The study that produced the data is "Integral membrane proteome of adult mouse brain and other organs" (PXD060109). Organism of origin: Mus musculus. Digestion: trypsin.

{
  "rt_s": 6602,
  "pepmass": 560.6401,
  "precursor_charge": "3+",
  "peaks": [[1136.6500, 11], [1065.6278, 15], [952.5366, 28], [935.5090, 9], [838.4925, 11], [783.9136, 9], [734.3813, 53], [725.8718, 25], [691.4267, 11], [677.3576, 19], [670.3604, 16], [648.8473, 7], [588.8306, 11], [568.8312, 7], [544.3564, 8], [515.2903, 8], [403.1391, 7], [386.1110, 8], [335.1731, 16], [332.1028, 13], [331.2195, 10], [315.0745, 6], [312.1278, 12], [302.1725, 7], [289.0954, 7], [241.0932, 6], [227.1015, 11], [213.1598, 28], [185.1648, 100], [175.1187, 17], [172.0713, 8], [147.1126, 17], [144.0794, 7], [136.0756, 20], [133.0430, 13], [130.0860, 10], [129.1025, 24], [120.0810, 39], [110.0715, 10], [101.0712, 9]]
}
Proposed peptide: LVNGC[+57.0215]ALNFFRQIK
Estimated confidence: 0.99
Chemical formula: C76H122N22O19S
Calculated monoisotopic mass: 1678.8977 Da
Precursor error: +0.4 ppm
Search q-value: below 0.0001
Organism: Mus musculus
Measured neutral mass: 1678.898 Da
Ion assignments: 147.1126 -> y1 | 544.3564 -> y4 | 691.4267 -> y5 | 838.4925 -> y6 | 952.5366 -> y7 | 1065.6278 -> y8 | 1136.6500 -> y9 | 568.8312 -> y9^2 | 648.8473 -> y10^2 | 677.3576 -> y11^2 | 734.3813 -> y12^2 | 783.9136 -> y13^2 | 213.1598 -> b2 | 129.1025 -> y1-18 | 130.0860 -> y1-17 | 935.5090 -> y7-17 | 725.8718 -> y12-17^2 | 185.1648 -> a2 | 172.0713 -> NG internal | 289.0954 -> GC[+57.0215]A internal | 332.1028 -> NGC[+57.0215] internal | 403.1391 -> NGC[+57.0215]A internal | 101.0712 -> immonium Q | 120.0810 -> immonium F | 133.0430 -> immonium C(cam)